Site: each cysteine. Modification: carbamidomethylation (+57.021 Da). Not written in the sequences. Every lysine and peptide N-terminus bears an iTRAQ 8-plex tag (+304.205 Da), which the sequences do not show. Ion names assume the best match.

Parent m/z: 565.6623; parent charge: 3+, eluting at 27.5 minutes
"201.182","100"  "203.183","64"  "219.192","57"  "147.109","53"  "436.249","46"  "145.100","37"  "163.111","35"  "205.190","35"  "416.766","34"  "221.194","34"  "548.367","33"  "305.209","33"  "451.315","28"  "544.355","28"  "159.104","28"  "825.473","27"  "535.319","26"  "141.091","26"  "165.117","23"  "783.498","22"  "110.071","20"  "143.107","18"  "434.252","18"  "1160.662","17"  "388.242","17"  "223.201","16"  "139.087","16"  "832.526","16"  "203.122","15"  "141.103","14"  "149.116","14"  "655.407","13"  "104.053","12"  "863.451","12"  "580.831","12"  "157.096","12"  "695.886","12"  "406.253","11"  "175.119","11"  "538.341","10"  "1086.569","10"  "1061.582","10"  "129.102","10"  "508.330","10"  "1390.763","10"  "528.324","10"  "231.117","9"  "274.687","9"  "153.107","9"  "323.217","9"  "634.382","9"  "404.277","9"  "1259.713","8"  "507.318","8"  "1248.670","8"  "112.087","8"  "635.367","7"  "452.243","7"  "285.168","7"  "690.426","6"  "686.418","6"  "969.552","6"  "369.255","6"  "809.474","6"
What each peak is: 451.315: y1 +K, 548.367: y2 +P, 274.687: y2++, 832.526: y5 +AGR, 416.766: y5++, 1061.582: y7 +ND, 1160.662: y8 +V, 580.831: y8++, 1259.713: y9 +V, 436.249: b1 +M, 535.319: b2 +V, 634.382: b3 +V, 863.451: b5 +ND, 507.318: a2, 104.053: imm M, 112.087: imm R-NH3, 305.209: cleaved tag
Interpretation: MVVNDAGRPK
Certainty: secure
PTMs: only the fixed ones
Formula: C59[13C]14H127N21[15N]2O20S
Error: -6.4 ppm
Intensity explained: 26%
Backbone bonds with an ion: 6 of 9
Cleavage: one end was not made by the enzyme

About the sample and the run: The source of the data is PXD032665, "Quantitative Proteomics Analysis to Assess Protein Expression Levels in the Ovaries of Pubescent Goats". Organism(s): Capra hircus. Sample conditions: strain: Anhui white goat; material: ovary; itraq mix: prepubertal and pubertal ovaries. Digest: trypsin. Data acquired on Q Exactive HF.